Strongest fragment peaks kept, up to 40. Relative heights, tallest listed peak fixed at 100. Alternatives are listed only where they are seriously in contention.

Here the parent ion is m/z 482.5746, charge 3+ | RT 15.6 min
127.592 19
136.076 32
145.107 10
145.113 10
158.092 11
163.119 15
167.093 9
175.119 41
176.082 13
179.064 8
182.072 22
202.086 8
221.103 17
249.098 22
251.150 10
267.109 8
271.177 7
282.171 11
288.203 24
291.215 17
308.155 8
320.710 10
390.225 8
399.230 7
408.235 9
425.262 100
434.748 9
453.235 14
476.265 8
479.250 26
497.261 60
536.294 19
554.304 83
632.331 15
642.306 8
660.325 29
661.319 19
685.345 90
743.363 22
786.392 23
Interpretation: (itraq4)-HTNYTMEHIR
Confidence: very strong
PTMs: an iTRAQ 4-plex tag on the N-terminus | Theoretical neutral mass: 1444.7003 Da | Bond coverage: 8 of 9 | Neutral mass: 1444.702 Da | Residues the ladder does not order: T2-N3
Peaks accounted for:
175.119 y1 +R
288.203 y2 +I
425.262 y3 +H
554.304 y4 +E
685.345 y5 +M
786.392 y6 +T
282.171 b1 +(itraq4)-H
497.261 b3 +TN
660.325 b4 +Y
158.092 y1-NH3
271.177 y2-NH3
408.235 y3-NH3
536.294 y4-H2O
479.250 b3-H2O
642.306 b4-H2O
743.363 b5-H2O
632.331 a4
249.098 internal EH-H2O
251.150 internal HI
267.109 internal EH
136.076 imm(Y)

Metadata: Derived from Homo sapiens. The sample: material: brain vessel tissue; groups in itraq mix: control and three intracranial aneurysm subgroups (pooled). Cleavage enzyme: trypsin. Fragment spectra were generated by HCD and measured on LTQ Orbitrap.